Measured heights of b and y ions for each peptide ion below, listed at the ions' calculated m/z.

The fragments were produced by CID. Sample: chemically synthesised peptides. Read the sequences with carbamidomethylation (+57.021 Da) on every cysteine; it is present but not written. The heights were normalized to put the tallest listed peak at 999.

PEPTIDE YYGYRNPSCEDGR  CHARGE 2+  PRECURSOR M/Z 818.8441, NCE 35
232.140 135 y2
327.134 23 b2
347.167 71 y3
362.140 2 y6++
384.155 23 b3
409.185 6 b6++
410.666 4 y7++
476.210 11 y4
501.227 6 b8++
545.738 15 y9++
547.219 10 b4
581.243 2 b9++
627.270 22 y10++
636.241 24 y5
655.781 71 y11++
703.278 161 b11++
703.320 161 b5
723.273 31 y6
731.788 10 b12++
737.312 26 y12++
820.325 10 y7
914.416 6 b7
934.368 162 y8
1001.448 27 b8
1090.469 2 y9
1161.478 20 b9
1290.521 125 b10
1310.554 7 y11
1405.548 999 b11
1462.569 29 b12

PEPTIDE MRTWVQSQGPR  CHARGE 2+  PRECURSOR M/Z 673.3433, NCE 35
272.172 114 y2
288.149 272 b2
329.193 134 y3
386.209 14 y7++
389.197 75 b3
445.221 15 b7++
457.252 111 y4
479.249 48 y8++
509.250 99 b8++
529.773 31 y9++
544.284 385 y5
575.276 165 b4
586.287 30 b10++
607.823 195 y10++
674.344 4 b5
771.411 555 y7
802.403 359 b6
889.435 146 b7
957.490 551 y8
1017.493 369 b8
1058.538 999 y9
1074.515 322 b9
1171.568 103 b10
1214.639 1 y10

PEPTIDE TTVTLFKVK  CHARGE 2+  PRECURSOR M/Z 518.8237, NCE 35
147.113 9 y1
203.103 173 b2
246.181 100 y2
261.176 3 y4++
302.171 24 b3
317.718 11 y5++
368.242 30 y6++
374.276 93 y3
396.237 5 b7++
403.219 71 b4
417.776 430 y7++
468.300 215 y8++
521.345 32 y4
634.429 392 y5
663.371 26 b6
735.476 999 y6
791.466 25 b7
834.545 744 y7
890.535 165 b8
935.592 19 y8

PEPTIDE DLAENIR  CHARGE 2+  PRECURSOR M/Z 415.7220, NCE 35
175.119 39 y1
229.118 404 b2
266.148 1 y4++
288.203 20 y2
300.155 145 b3
301.666 30 y5++
358.208 8 y6++
402.246 97 y3
429.198 38 b4
531.289 262 y4
543.241 96 b5
602.326 999 y5
656.325 20 b6
715.410 1 y6

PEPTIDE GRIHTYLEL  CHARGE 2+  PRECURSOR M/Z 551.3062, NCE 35
214.130 25 b2
261.145 109 y2
327.214 37 b3
374.229 103 y3
388.203 2 y6++
421.238 901 b7++
464.273 446 b4
485.759 999 b8++
537.292 53 y4
565.320 214 b5
638.340 87 y5
728.384 592 b6
775.398 32 y6
841.468 812 b7
888.483 20 y7
970.510 88 b8

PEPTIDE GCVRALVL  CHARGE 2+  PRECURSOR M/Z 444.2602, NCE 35
132.102 101 y1
218.059 39 b2
231.170 235 y2
272.637 1 b5++
317.128 27 b3
329.179 36 b6++
344.254 8 y3
378.713 999 b7++
415.292 17 y4
473.229 49 b4
544.266 22 b5
571.393 78 y5
657.350 451 b6
670.461 95 y6
756.419 945 b7

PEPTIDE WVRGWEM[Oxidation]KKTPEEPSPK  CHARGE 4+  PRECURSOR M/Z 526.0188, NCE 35
147.113 5 y1
166.102 3 y3++
214.629 154 y4++
244.166 331 y2
250.142 17 b4++
279.150 8 y5++
286.155 80 b2
331.198 66 y3
338.182 56 y9+++
343.182 114 b5++
363.848 30 b8+++
380.880 205 y10+++
392.198 404 y7++
406.546 120 b9+++
407.703 115 b6++
428.250 850 y4
429.892 887 y11+++
440.229 156 b10+++
442.256 128 b3
442.722 610 y8++
472.580 159 b11+++
481.221 279 b7++
506.769 999 y9++
515.594 753 b12+++
545.269 121 b8++
557.293 290 y5
558.608 861 b13+++
570.817 226 y10++
605.973 647 y15+++
609.316 850 b9++
638.996 865 y16+++
644.334 341 y11++
652.321 850 b16+++
659.840 372 b10++
685.357 200 b5
686.336 479 y6
708.366 133 b11++
708.856 133 y12++
772.888 91 b12++
783.388 232 y7
814.399 400 b6
830.406 78 y14++
837.409 306 b13++
884.436 114 y8
908.457 13 y15++
929.451 112 b15++
957.991 7 y16++
961.435 37 b7
1012.531 25 y9
1089.530 19 b8
1140.626 3 y10
1217.625 2 b9

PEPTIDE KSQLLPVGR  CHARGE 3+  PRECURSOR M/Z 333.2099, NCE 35
116.574 2 y2++
172.600 2 b3++
214.634 10 y4++
229.142 1 b4++
285.684 18 b5++
331.209 3 y3
334.211 4 b6++
344.193 29 b3
391.748 1 y7++
412.255 10 b8++
428.262 549 y4
435.264 3 y8++
457.277 999 b4
541.346 6 y5
570.361 374 b5
654.430 1 y6
667.414 1 b6

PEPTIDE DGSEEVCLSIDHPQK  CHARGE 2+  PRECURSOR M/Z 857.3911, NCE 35
260.088 11 b3
275.171 16 y2
372.224 308 y3
389.130 37 b4
469.259 3 y8++
509.283 257 y4
518.173 98 b5
549.274 23 y9++
617.241 111 b6
624.310 224 y5
663.330 111 y11++
671.783 5 b12++
720.309 14 b13++
727.851 94 y12++
737.394 253 y6
771.367 120 y13++
777.272 84 b7
784.338 27 b14++
799.878 745 y14++
824.426 808 y7
890.356 145 b8
937.510 368 y8
977.388 83 b9
1090.472 27 b10
1097.541 999 y9
1196.609 432 y10
1205.499 87 b11
1325.652 132 y11
1342.558 365 b12
1439.611 15 b13
1454.694 16 y12
1541.726 1 y13
1567.669 65 b14

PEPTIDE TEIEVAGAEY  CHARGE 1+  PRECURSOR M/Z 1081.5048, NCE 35
311.124 5 y2
344.182 13 b3
382.161 8 y3
439.182 3 y4
473.224 27 b4
510.219 64 y5
572.293 86 b5
609.288 84 y6
643.330 133 b6
700.351 91 b7
738.330 46 y7
771.388 524 b8
851.415 43 y8
900.431 999 b9
980.457 1 y9